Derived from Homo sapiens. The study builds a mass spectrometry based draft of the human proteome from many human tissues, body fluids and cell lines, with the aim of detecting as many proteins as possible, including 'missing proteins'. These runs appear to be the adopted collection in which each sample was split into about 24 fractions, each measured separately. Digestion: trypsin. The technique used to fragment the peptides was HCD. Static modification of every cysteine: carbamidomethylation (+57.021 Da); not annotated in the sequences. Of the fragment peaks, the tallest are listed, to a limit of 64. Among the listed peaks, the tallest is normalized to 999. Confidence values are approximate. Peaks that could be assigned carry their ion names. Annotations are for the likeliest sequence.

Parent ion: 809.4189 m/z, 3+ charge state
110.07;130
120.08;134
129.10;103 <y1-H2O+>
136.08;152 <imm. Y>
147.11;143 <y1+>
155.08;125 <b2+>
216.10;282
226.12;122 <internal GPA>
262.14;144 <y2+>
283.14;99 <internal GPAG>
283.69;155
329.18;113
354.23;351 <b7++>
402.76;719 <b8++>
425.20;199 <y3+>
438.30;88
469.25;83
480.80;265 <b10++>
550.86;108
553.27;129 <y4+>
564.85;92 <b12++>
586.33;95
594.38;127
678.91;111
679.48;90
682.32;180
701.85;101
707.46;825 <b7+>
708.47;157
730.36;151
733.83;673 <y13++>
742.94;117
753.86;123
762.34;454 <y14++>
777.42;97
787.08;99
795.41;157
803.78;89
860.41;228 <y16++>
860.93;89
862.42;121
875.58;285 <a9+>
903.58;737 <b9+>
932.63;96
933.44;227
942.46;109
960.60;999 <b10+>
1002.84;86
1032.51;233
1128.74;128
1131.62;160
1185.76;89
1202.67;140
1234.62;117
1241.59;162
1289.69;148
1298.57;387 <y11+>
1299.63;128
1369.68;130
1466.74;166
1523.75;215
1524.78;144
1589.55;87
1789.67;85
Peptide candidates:
1) PGGRLILPVGPAGGNQM(+15.99)LEQYDK: high, 99%
Molecular formula: C106H172N30O33S | Theoretical neutral mass: 2425.2424 Da | Error: -3.1 ppm | Explained intensity: 56% | Neutral mass: 2425.235 Da | Residues the ladder does not order: P1-G2, G3-L7, P11-A12, G13-E19